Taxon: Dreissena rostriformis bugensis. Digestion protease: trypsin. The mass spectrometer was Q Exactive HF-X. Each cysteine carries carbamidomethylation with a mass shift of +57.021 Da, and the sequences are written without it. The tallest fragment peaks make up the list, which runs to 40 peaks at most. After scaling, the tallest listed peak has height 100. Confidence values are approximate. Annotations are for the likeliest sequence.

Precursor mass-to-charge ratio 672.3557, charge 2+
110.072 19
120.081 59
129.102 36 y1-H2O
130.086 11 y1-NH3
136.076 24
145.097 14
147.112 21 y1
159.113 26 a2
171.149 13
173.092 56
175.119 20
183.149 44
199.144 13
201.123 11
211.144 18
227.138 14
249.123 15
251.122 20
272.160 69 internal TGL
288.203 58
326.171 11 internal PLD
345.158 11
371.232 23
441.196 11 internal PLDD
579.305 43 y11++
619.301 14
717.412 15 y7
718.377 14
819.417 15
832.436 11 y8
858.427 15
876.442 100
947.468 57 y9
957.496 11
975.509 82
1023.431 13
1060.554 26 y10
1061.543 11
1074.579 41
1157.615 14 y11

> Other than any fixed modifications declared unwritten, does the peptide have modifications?
No, there is none to report.

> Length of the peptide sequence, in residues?
It has 13 residues.

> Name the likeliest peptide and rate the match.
{"SVPLDDTGLEAVK": "confident"}

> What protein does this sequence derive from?
Pre-mRNA-processing factor 39 (DPMN_090023, A0A9D4KYX9, Dreissena polymorpha), residues 402 to 414.

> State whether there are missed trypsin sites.
No site was missed.